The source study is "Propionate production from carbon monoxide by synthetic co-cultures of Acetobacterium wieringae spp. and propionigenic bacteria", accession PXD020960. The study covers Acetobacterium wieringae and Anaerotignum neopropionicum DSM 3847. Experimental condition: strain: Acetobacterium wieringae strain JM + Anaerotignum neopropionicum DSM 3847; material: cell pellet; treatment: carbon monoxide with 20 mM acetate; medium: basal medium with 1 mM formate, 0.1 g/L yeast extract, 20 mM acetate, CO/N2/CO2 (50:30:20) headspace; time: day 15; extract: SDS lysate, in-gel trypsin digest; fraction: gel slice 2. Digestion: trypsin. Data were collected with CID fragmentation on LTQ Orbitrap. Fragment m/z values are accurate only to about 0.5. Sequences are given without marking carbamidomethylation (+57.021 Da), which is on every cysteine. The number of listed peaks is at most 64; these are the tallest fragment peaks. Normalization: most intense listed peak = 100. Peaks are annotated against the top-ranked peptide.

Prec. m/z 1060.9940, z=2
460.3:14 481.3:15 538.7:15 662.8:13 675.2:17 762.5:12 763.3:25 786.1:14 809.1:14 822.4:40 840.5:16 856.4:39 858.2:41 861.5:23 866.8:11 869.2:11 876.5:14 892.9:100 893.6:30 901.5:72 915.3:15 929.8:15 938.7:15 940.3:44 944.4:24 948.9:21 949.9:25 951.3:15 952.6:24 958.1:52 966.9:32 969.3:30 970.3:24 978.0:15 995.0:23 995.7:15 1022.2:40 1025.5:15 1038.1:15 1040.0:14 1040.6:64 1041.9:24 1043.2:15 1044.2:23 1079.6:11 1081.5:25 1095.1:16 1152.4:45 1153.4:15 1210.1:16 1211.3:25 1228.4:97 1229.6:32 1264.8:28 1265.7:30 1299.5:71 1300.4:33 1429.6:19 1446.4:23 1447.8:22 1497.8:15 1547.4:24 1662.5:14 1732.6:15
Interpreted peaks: 460.3 y5, 675.2 y7, 822.4 y8, 893.6 y9, 1081.5 y11, 1152.4 y12, 1265.7 y13, 856.4 b8, 969.3 b9, 1040.6 b10, 1228.4 b12, 1299.5 b13, 1547.4 b15, 1732.6 b17, 966.9 b19^2, 876.5 y9-17, 951.3 b9-18, 1429.6 b14-17, 1153.4 y12+i, 1229.6 b12+i, 1300.4 b13+i
Peptide: EDMHNASALAGMAFTNASLGL
Reliability: almost certain
Molecular formula: C89H141N25O31S2; Theoretical neutral mass: 2119.9667 Da; Precursor mass error: +3.2 ppm; Explained intensity: 41%; Cleavages seen: 10 of 20; Source protein: Iron-containing alcohol dehydrogenase (FXB42_01820, A0A5D0WWM4); Protein positions: 240-260; Taxon: Acetobacterium wieringae; Observed mass: 2119.973 Da; Residues the ladder does not order: E1-A8, G11-M12, S18-L19, G20-L21